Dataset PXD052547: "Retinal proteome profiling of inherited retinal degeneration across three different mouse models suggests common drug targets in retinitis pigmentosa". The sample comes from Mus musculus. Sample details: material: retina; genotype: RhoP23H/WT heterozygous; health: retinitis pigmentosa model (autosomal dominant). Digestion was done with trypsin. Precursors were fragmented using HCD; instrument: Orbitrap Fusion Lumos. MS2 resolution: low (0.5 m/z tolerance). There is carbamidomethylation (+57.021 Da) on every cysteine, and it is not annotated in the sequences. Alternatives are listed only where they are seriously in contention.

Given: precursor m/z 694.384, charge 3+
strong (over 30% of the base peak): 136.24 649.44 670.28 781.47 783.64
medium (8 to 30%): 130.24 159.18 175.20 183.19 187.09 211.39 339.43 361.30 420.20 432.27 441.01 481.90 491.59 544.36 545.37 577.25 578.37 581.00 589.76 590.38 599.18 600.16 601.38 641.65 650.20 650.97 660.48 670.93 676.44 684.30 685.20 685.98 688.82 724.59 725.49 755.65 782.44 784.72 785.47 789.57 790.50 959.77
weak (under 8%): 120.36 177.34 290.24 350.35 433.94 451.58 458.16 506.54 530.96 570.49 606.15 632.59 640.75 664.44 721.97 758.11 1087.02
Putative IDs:
1. RLETVALPLQGLEDLAADR via the M+1 peak | 85%
2. other | 15%
Modifications: none; Chemical formula: C90H154N26O30; Intensity explained: 37%; Taxon: Mus musculus; Precursor neutral mass: 2080.130 Da (M+1 peak); Order not fixed by the main ion series: R1-A6, Q10-G11
Explained peaks:
175.20  y1
290.24  y2
361.30  y3
432.27  y4
441.01  b8 2+
544.36  y10 2+
545.37  y5
581.00  b11-H2O 2+
589.76  b11 2+
649.44  y12 2+
660.48  y6
670.28  b6
783.64  b7
784.72  b7 isotope
789.57  y7